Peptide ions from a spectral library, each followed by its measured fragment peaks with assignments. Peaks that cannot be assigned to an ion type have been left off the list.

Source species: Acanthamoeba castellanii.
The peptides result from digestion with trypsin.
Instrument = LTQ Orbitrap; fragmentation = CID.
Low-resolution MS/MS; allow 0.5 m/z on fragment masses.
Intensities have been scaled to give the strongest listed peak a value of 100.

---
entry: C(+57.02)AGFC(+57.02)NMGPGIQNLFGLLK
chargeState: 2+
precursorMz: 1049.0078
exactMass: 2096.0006
peak_mz: [430.39, 690.53, 710.28, 804.69, 823.36, 824.40, 841.41, 881.40, 882.51, 898.28, 915.62, 916.46, 932.68, 1199.91, 1200.89, 1256.86, 1257.84, 1293.58, 1387.91, 1503.69, 1504.62, 1520.88, 1661.93, 1663.02, 1667.92, 1707.81, 1837.88]
y: [17, 7, 9, 7, 10, 33, 19, 25, 15, 16, 12, 7, 41, 57, 49, 100, 54, 9, 22, 10, 9, 8, 26, 7, 17, 9, 9]
ann: ["y(4)", "y(6)", "b(6)", "y(7)", "b(7)-H2O", "b(7)-NH3", "b(7)", "b(8)-NH3", "b(8)-NH3 isotope", "b(8)", "y(8)-NH3", "y(8)-NH3 isotope", "y(8)", "y(11)", "y(11) isotope", "y(12)", "y(12) isotope", "b(12)", "y(13)", "b(14)-NH3", "b(14)-NH3 isotope", "b(14)", "y(15)", "y(15) isotope", "b(15)", "b(16)-NH3", "b(17)"]
Confidence: 99%

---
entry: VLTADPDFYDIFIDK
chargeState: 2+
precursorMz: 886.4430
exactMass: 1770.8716
peak_mz: [314.22, 367.37, 375.41, 385.27, 482.39, 483.32, 500.35, 501.30, 522.49, 635.56, 637.08, 694.57, 750.49, 780.72, 837.24, 877.56, 913.49, 1060.71, 1137.61, 1250.77, 1251.78, 1272.81, 1273.73, 1387.68, 1388.85, 1458.85, 1559.76, 1560.86]
y: [5, 9, 8, 4, 25, 4, 16, 5, 13, 6, 9, 11, 4, 53, 4, 24, 7, 4, 4, 10, 8, 100, 78, 23, 24, 8, 10, 9]
ann: ["b(3)", "b(4)-H2O", "y(3)", "b(4)", "b(5)-H2O", "b(5)-H2O isotope", "b(5)", "b(5) isotope", "y(4)", "y(5)", "y(10)(2+)", "y(11)(2+) or b(7)-H2O", "y(6)", "y(13)(2+)", "y(14)(2+)", "parent-H2O(2+)", "y(7)", "y(8)", "b(10)", "b(11)", "b(11) isotope", "y(10)", "y(10) isotope", "y(11)", "y(11) isotope", "y(12)", "y(13)", "y(13) isotope"]
Confidence: 99%